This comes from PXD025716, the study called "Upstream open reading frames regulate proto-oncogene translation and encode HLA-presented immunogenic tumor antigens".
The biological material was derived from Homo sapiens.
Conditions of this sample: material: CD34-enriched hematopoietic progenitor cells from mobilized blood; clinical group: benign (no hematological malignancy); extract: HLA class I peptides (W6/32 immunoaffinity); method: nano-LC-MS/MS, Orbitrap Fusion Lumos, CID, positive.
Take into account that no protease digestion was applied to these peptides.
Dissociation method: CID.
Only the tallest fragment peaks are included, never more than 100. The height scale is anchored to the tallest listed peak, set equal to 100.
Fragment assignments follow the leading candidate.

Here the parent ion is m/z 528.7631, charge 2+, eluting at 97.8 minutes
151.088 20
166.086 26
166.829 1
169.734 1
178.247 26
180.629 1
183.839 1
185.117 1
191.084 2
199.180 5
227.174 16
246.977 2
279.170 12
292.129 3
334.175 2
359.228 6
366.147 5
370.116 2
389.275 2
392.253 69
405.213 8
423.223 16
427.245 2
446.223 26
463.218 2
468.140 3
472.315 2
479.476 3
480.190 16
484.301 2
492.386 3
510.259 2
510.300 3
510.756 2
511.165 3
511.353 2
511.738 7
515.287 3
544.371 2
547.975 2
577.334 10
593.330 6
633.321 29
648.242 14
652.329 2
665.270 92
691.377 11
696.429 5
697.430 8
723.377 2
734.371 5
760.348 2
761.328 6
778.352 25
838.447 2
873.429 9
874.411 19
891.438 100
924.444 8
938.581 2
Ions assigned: 891.438 [b8], 665.270 [b6], 392.253 [y3], 166.086 [y1], 778.352 [b7], 874.411 [b8-NH3], 480.190 [b4], 227.174 [LL internal], 648.242 [b6-NH3], 279.170 [y2], 691.377 [y6], 577.334 [y5], 873.429 [b8-H2O], 761.328 [b7-NH3], 366.147 [b3], 199.180 [LL-CO internal], 838.447 [y7], 760.348 [b7-H2O], 191.084 [a2]
Interpretation: SMFNGQLLF - very high, 99%
Mods: none | Elemental formula: C49H73N11O13S | Error: +0.6 ppm | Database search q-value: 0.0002 | Protein match: Heterogeneous nuclear ribonucleoprotein M (HNRNPM, P52272) | Location: 262-270 | Species: Homo sapiens | Measured neutral mass: 1055.512 Da | Residues whose order the peaks leave open: S1-M2, G5-Q6